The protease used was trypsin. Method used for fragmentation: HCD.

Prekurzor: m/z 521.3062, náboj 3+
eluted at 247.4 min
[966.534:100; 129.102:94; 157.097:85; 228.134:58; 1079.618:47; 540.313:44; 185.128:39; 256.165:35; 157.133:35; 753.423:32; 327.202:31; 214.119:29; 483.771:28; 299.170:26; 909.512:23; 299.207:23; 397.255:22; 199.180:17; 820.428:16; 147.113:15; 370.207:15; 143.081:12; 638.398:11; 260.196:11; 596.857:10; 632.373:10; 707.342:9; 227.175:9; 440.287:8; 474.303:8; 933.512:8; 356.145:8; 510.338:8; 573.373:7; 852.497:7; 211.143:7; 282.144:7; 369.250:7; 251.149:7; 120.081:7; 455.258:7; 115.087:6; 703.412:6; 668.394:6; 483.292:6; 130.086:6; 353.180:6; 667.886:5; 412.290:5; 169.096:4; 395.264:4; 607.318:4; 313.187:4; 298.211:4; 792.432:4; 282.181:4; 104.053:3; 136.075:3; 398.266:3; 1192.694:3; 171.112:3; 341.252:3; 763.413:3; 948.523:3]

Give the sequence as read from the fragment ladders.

Taking the precursor at m/z 521.3062 with its charge of 3+, we get a neutral mass of 1560.897 Da.

Reading the y ions from the C-terminus, with water plus a proton (19.018) as the start:
y1 147.113: +128.095 = K
y2 260.196: +113.083 = L/I
y3 397.255: +137.059 = H
y4 510.338: +113.083 = L/I
y5 638.398: +128.060 = Q
y6 753.423: +115.025 = D
y7 852.497: +99.074 = V
y8 909.512: +57.015 = G
y9 966.534: +57.022 = G
y10 1079.618: +113.084 = L/I
y11 1192.694: +113.076 = L/I
Gap from the last y ion to MH+: 369.21 = a gap of unknown composition

b series, N-terminal residue first, counted from a proton (1.007):
b(n) 157.097: +156.090 = tentatively R, or G + V, order unknown
b(n) 228.134: +71.037 = A
b(n) 299.170: +71.036 = A
b(n) 370.207: +71.037 = A
b(n) 483.292: +113.085 = L/I

Together the steps give [156.090 Da]AAALLGGVDQLHLK, with each open stretch written as its mass. L stands for leucine or isoleucine, which have the same mass.

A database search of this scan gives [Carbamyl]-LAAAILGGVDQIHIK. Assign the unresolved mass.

156.090 = [Carbamyl]-L (calculated 156.090)
Total: 1560.899 Da calculated, 1560.897 Da from the precursor.

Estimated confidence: very strong
Ions assigned: 966.53 y9 | 129.10 a1 | 157.10 b1 | 228.13 b2 | 1079.62 y10 | 540.31 y10^2 | 185.13 int(AI) | 256.17 int(AAI) | 157.13 int(AI-CO) | 753.42 y6 | 327.20 int(AAAI) | 214.12 int(AAA) | 483.77 y9^2 | 299.17 b3 | 909.51 y8 | 397.26 y3 | 199.18 int(IL-CO) | 147.11 y1 | 370.21 b4 | 143.08 int(AA) | 638.40 y5 | 260.20 y2 | 596.86 y11^2 | 632.37 y12^2 | 227.18 int(IL) | 510.34 y4 | 852.50 y7 | 369.25 int(AAIL) | 251.15 int(IH) | 455.26 y8^2 | 115.09 int(AA-CO) | 703.41 y14^2 | 668.39 y13^2 iso1 | 483.29 b5 | 130.09 y1-NH3 | 667.89 y13^2 | 298.21 int(AIL) | 1192.69 y11 | 171.11 int(LG) | 948.52 y9-H2O